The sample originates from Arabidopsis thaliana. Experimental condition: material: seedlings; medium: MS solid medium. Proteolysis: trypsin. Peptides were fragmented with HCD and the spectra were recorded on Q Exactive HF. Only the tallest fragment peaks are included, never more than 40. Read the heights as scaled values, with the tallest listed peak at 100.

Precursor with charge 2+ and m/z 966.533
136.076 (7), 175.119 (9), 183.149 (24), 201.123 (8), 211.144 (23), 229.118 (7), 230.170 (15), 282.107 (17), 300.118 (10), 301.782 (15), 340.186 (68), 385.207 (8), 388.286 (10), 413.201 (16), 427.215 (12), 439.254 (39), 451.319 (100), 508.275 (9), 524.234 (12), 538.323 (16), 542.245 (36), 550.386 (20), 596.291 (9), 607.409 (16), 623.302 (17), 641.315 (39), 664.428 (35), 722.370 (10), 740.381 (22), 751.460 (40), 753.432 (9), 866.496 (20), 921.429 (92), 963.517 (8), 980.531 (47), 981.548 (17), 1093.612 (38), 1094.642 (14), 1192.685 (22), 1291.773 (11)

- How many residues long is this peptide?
  The peptide has 16 residues.

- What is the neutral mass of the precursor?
  1931.051 Da. Working: subtract the proton mass 1.00728 from the m/z, then multiply by 2.

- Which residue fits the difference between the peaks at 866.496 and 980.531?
  The spacing comes out at 114.035. That corresponds to asparagine (N), residue mass 114.043.

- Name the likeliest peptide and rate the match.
  * DSPLEVVVLNDSGGVK(tmtpro), probability 99%

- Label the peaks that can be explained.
  183.15 -> internal PL-CO, 201.12 -> internal EV-CO, 211.14 -> internal PL, 229.12 -> internal EV, 282.11 -> b_3-H2O, 300.12 -> b_3, 340.19 -> internal PLE, 385.21 -> a_4, 413.20 -> b_4, 427.22 -> internal SPLE, 439.25 -> internal PLEV, 451.32 -> y_1, 524.23 -> b_5-H2O, 538.32 -> internal PLEVV, 542.25 -> b_5, 550.39 -> y_2, 607.41 -> y_3, 623.30 -> b_6-H2O, 641.32 -> b_6, 664.43 -> y_4, 722.37 -> b_7-H2O, 740.38 -> b_7, 751.46 -> y_5, 866.50 -> y_6, 980.53 -> y_7, 1093.61 -> y_8, 1192.69 -> y_9

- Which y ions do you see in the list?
  y1, y2, y3, y4, y5, y6, y7, y8 and y9.

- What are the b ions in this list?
  b3, b4, b5, b6 and b7.

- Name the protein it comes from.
  Glyceraldehyde-3-phosphate dehydrogenase GAPB, chloroplastic (GAPB, P25857), residues 105 to 120; it is shared, with other genes numbering 2.